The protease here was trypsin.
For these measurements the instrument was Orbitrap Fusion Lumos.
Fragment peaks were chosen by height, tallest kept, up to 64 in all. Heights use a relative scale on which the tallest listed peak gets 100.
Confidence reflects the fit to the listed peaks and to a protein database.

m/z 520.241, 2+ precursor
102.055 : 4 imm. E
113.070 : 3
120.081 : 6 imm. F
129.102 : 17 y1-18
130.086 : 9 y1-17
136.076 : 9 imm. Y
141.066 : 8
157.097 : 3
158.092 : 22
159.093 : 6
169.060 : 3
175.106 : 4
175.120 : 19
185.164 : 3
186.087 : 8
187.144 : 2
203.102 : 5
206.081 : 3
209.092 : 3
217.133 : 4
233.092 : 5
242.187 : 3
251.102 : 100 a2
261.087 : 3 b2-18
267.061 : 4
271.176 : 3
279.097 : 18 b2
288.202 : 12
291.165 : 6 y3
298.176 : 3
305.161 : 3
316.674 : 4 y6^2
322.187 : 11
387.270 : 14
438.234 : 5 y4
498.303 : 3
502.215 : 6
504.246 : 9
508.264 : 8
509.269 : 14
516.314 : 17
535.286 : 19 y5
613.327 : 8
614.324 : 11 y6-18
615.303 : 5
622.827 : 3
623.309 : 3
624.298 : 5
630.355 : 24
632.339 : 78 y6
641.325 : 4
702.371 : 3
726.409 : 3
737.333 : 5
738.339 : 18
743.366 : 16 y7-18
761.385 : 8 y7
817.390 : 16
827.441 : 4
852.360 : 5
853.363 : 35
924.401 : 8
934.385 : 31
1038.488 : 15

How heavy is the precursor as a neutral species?
Take the m/z, subtract 1.00728, multiply what remains by 2, and you get 1038.467 Da.

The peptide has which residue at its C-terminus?
Lysine, symbol K.

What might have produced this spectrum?
1. DYEPPFGSK, 99%

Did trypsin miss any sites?
It has none.

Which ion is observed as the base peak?
mz=251.102; ion=a2; description=the first 2 residues (DY), charge 1+, minus CO